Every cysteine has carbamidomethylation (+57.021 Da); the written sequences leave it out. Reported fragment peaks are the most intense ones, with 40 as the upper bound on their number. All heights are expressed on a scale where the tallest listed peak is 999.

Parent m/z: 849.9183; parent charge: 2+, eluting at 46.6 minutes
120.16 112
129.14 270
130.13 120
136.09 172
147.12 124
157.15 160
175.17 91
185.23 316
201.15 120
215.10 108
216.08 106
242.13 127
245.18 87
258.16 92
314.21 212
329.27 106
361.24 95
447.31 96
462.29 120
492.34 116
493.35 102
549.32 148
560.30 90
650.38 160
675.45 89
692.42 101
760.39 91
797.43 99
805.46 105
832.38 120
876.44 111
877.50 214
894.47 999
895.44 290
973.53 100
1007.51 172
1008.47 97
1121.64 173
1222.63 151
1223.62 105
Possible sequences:
- IAEYTNLPFTSNSNK [very strong, 99%]
Share of listed intensity explained: 73%
Bond coverage: 11 of 14
Stretches of unproven order: I1-A2, N12-N14
Peak identities: 120.16 is imm. F, 129.14 is y1-H2O, 136.09 is imm. Y, 147.12 is y1, 157.15 is a2, 185.23 is b2, 314.21 is b3, 462.29 is y4, 549.32 is y5, 560.30 is b5-H2O, 650.38 is y6, 675.45 is b6-NH3, 692.42 is b6, 797.43 is y7, 805.46 is b7, 876.44 is y8-H2O, 877.50 is y8-NH3, 894.47 is y8, 895.44 is y8 iso1, 1007.51 is y9, 1008.47 is y9 iso1, 1121.64 is y10, 1222.63 is y11, 1223.62 is y11 iso1

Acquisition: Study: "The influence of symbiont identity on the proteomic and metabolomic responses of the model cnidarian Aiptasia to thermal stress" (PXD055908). The biological material was derived from Exaiptasia diaphana. The study asks how the identity of the dinoflagellate symbiont (native Breviolum minutum versus non-native Symbiodinium microadriaticum or Durusdinium trenchii) shapes the host proteome and metabolome response of the anemone Aiptasia to heat stress. Inoculated anemones were kept at control temperature or ramped to 32 °C, with 5 replicate jars per symbiont and temperature, and the host fraction was analysed. Proteins were digested with trypsin. The instrument in this experiment was Orbitrap Fusion Lumos; ions were fragmented by HCD. Fragment tolerance: 0.5 m/z.